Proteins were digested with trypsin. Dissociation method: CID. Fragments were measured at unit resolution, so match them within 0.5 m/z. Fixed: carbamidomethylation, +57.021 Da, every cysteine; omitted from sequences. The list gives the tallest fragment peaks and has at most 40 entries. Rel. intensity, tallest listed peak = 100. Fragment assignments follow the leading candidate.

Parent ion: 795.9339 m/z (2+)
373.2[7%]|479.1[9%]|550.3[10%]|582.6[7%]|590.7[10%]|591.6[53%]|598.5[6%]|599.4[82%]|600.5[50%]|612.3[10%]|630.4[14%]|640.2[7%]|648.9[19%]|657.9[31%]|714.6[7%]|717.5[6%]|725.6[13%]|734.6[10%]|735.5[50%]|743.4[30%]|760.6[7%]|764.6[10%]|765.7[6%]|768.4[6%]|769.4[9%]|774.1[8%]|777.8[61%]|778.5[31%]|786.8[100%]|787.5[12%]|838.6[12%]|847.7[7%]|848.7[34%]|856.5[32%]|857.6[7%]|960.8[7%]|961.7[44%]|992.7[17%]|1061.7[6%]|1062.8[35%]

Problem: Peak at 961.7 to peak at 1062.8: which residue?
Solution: That is a gap of 101.1, so it matches threonine (T) (residue mass 101.0).

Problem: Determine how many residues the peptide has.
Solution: It contains 13 residues.

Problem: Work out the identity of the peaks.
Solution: 373.2 is y3 | 599.4 is y5 | 735.5 is y6 | 848.7 is y7 | 961.7 is y8 | 1062.8 is y9 | 657.9 is y11(2+) | 714.6 is y12(2+) | 630.4 is b5 | 743.4 is b6 | 856.5 is b7 | 992.7 is b8 | 717.5 is y6-H2O | 612.3 is b5-H2O | 725.6 is b6-H2O | 838.6 is b7-H2O | 1061.7 is a9 | 786.8 is prec-H2O(2+) | 857.6 is b7 iso1

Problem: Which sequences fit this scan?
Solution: YIDHTLLK[+8.0142]PESTR[+10.0083] (near certain)

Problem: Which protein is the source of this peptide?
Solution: Deoxyribose-phosphate aldolase 1 (deoC1, P61108), residues 6 to 18.